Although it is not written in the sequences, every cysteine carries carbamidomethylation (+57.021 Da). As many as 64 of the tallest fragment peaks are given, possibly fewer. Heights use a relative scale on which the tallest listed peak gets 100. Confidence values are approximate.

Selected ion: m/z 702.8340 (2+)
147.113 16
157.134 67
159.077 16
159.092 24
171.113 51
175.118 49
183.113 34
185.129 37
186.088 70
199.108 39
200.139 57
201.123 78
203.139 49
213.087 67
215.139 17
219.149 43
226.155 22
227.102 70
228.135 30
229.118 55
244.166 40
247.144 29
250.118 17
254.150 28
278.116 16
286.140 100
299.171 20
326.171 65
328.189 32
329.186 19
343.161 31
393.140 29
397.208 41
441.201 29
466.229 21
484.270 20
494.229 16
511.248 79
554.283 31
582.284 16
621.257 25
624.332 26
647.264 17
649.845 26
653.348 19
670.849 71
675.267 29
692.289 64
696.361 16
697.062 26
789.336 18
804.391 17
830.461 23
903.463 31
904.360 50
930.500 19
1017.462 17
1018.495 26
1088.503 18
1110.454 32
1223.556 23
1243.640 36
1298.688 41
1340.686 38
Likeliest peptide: LDNYDAPDIANIA (confidence 99%)
Formula: C61H93N15O23; Theoretical neutral mass: 1403.6569 Da; Error: -2.4 ppm; Share of listed intensity explained: 34%; Backbone bonds with an ion: 9 of 12; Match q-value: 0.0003; Organism: Homo sapiens; Precursor neutral mass: 1403.653 Da; Specificity: one end was not made by the enzyme; Stretches of unproven order: L1-D2, Y4-D5, I12-A13
Peak annotations: y2 (203.14) | b2 (229.12) | b3 (343.16) | b5 (621.26) | b6 (692.29) | b7 (789.34) | b8 (904.36) | b9 (1017.46) | b10 (1088.50) | y2-H2O (185.13) | y3-H2O (299.17) | y5-NH3 (484.27) | y7-NH3 (696.36) | b6-NH3 (675.27) | a2 (201.12) | int(PDI) (326.17) | int(DNY) (393.14) | int(APDI) (397.21) | int(PDIAN) (511.25) | int(PDIANI) (624.33)

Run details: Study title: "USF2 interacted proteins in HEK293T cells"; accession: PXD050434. Sampled organism(s): Homo sapiens. Sample conditions: strain: HEK293T; material: cells; genotype: overexpression of GFP-USF2; treatment: GFP-Trap pull-down (bait GFP-USF2); extract: GFP-Trap eluate. Enzyme used for proteolysis: trypsin. Acquisition details: instrument Orbitrap Exploris 240, fragmentation HCD.